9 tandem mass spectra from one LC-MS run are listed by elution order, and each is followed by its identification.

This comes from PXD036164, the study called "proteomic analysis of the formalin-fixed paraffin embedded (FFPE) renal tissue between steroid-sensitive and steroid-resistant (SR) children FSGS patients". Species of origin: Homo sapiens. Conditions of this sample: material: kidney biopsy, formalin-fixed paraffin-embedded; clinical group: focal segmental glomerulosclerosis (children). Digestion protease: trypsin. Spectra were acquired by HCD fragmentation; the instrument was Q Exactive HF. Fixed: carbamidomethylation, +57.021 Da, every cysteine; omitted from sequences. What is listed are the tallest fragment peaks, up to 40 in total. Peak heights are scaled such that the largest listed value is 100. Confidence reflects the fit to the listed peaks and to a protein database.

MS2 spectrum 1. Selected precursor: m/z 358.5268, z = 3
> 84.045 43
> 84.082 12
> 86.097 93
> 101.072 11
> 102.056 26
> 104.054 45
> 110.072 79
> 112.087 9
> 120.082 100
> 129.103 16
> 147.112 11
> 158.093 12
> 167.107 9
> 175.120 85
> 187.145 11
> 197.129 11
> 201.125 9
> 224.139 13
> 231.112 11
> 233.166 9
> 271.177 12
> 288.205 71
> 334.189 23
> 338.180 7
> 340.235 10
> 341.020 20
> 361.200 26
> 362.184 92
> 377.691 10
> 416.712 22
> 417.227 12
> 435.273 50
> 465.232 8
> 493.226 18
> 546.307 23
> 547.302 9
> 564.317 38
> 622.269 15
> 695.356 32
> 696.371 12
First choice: QLHMEFLR (very high, 99%)
PTMs: none
Precursor mass error: +9.1 ppm
Cleavages seen: 6 of 7
Peak labels:
120.082 imm(F)
86.097 imm(L/I)
362.184 b3-NH3
175.120 y1
110.072 imm(H)
288.205 y2
435.273 y3
104.054 imm(M)
84.045 imm(E-H2O)
564.317 y4
695.356 y5
102.056 imm(E)
361.200 b3-H2O
546.307 y4-H2O
416.712 y6++
493.226 b4-NH3
622.269 b5-NH3
224.139 b2-H2O
271.177 y2-NH3
158.093 y1-NH3
101.072 a1
112.087 imm(R-NH3)

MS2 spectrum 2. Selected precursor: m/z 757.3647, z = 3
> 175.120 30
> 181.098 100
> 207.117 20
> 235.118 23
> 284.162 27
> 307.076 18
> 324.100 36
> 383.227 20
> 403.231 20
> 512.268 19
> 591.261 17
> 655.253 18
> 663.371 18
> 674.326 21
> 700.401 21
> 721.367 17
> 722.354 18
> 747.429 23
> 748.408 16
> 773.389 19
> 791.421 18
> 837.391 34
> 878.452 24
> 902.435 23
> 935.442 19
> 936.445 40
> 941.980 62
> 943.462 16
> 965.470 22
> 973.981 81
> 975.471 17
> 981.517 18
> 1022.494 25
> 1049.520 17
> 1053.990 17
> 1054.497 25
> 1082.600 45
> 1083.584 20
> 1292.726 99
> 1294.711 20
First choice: YCGTDM(ox)PHPITSFSSALTLR (high, 90%)
PTMs: oxidation on M6
Precursor mass error: +9.5 ppm
Cleavages seen: 7 of 19
Peak labels:
1292.726 y12
973.981 y18++
941.980 y18-CH4SO++
1082.600 y10
324.100 b2
175.120 y1
1054.497 y19++ isotope
747.429 y7
965.470 y18-NH3++
981.517 y9
1053.990 y19++

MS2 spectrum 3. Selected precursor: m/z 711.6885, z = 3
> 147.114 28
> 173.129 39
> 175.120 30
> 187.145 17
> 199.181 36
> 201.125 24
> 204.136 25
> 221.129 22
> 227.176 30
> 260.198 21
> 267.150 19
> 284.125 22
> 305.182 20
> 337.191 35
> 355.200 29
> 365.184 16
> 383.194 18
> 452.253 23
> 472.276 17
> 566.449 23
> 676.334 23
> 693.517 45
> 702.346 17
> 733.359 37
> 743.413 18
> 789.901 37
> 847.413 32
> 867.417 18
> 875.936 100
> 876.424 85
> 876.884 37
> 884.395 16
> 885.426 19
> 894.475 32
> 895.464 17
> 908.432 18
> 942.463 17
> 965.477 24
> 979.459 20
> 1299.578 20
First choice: (pyro)-QATVGDINTERPGMLDFTGK (very high, 99%)
PTMs: cyclisation to pyroglutamate on the N-terminus
Precursor mass error: +10.7 ppm
Cleavages seen: 11 of 19
Peak labels:
875.936 y16++
789.901 y14++
733.359 y13++
847.413 y15++
355.200 a4
147.114 y1
204.136 y2
965.477 y9
676.334 y12++
452.253 y4
284.125 b3
305.182 y3
867.417 y16-NH3++
383.194 b4
365.184 b4-H2O

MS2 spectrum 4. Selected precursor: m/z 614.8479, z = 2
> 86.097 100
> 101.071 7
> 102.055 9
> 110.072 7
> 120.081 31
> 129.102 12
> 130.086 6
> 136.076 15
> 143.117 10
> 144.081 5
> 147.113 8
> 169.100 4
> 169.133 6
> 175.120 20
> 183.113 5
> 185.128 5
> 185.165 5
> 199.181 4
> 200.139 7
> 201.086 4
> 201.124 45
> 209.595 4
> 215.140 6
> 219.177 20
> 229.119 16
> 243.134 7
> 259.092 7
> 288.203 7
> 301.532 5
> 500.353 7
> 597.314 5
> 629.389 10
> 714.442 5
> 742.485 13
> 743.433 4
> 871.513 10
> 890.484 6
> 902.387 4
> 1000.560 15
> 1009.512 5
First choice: DLEELEVILR (very high, 99%)
PTMs: none
Precursor mass error: +8.3 ppm
Cleavages seen: 7 of 9
Peak labels:
86.097 imm(L/I)
201.124 a2
175.120 y1
229.119 b2
1000.560 y8
742.485 y6
871.513 y7
629.389 y5
102.055 imm(E)
243.134 internal LE
500.353 y4
288.203 y2
259.092 internal EE
215.140 internal LE-CO

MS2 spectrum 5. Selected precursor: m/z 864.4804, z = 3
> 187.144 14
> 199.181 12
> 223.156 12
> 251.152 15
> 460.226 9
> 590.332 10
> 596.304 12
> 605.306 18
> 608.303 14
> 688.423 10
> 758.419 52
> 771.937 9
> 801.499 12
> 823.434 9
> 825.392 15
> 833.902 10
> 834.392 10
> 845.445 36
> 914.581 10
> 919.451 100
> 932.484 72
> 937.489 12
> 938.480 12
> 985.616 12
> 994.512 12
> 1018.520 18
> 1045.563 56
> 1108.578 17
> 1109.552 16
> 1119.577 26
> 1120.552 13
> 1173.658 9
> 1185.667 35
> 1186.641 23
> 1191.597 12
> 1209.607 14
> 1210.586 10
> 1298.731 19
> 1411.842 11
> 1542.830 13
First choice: HIPIQVILATGESLTVPVDSASTSR (high, 90%)
PTMs: none
Precursor mass error: +8.8 ppm
Cleavages seen: 9 of 24
Peak labels:
919.451 y9
1119.577 y11
1018.520 y10
251.152 b2
608.303 y6
223.156 a2
801.499 b7
985.616 b9
688.423 b6
914.581 b8
460.226 y9++

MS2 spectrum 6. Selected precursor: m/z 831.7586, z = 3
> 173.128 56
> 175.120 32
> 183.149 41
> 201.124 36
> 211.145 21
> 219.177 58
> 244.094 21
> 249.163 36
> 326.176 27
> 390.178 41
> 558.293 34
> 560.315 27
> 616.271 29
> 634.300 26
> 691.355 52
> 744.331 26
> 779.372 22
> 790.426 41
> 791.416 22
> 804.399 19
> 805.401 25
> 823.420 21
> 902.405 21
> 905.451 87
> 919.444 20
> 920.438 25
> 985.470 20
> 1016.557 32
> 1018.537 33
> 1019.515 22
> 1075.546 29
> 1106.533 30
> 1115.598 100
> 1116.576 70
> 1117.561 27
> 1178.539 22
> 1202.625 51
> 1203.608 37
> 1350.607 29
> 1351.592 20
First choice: IYPEEM(ox)IQTGISPIDVMNSIAR (high, 90%)
PTMs: oxidation on M6
Precursor mass error: +10.0 ppm
Cleavages seen: 9 of 21
Peak labels:
1115.598 y10
905.451 y8
691.355 y6
1202.625 y11
790.426 y7
249.163 a2
558.293 y10++
1018.537 y9
175.120 y1
560.315 y5
1178.539 b10

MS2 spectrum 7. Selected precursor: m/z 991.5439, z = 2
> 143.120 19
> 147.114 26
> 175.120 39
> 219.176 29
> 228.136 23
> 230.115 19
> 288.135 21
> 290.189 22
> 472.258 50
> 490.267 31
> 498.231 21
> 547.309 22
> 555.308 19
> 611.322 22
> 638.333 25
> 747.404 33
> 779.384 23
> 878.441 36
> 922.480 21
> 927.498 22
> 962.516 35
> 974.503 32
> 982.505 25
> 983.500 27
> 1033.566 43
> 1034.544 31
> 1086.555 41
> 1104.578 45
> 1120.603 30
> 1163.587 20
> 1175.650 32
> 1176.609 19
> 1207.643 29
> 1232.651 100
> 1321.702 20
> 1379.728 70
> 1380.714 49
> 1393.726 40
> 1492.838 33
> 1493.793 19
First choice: AIGTFLFGAAASQSLTDIAK (high, 90%)
PTMs: none
Precursor mass error: +10.7 ppm
Cleavages seen: 9 of 19
Peak labels:
1232.651 y13
1379.728 y14
472.258 b5-H2O
1104.578 y11
1033.566 y10
962.516 y9
1175.650 y12
490.267 b5
147.114 y1
547.309 y5
230.115 internal AAS

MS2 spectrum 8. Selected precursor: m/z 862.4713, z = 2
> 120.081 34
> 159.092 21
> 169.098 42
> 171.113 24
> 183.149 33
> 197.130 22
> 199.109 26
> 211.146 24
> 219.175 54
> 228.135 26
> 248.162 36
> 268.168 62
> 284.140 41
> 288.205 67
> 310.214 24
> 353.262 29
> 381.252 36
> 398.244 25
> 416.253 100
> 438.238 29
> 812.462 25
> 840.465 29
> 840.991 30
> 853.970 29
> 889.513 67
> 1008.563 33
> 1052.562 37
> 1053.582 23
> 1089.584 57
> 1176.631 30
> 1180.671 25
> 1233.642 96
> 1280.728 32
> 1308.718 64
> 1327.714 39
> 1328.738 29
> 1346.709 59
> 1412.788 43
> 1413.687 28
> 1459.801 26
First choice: IPWFQYPIIYDIR (high, 90%)
PTMs: none
Precursor mass error: +8.5 ppm
Cleavages seen: 4 of 12
Peak labels:
889.513 y7
288.205 y2
1327.714 y10
120.081 imm(F)
183.149 a2
211.146 b2
159.092 imm(W)

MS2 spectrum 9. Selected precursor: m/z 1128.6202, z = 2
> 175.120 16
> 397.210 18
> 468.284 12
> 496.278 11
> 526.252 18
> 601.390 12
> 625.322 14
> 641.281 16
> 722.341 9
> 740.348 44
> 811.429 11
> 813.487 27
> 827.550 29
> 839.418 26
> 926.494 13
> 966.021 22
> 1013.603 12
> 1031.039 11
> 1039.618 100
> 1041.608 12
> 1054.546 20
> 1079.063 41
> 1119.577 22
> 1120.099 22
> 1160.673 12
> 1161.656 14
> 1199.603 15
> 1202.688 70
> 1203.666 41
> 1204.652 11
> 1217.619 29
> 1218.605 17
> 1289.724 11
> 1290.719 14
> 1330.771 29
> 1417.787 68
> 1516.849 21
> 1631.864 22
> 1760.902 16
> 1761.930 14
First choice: VPEGLEDVSKYPDLIAELLR (very high, 99%)
PTMs: none
Precursor mass error: +9.3 ppm
Cleavages seen: 11 of 19
Peak labels:
1039.618 y9
1202.688 y10
1417.787 y12
740.348 b7
1079.063 y19++
827.550 y7
1217.619 b11
1330.771 y11
839.418 b8
966.021 y17++
1120.099 p-NH3++
1516.849 y13
1054.546 b10
397.210 internal PEGL
526.252 internal PEGLE
175.120 y1
641.281 internal PEGLED
1199.603 b11-H2O
625.322 b6
468.284 a5
496.278 b5
722.341 b7-H2O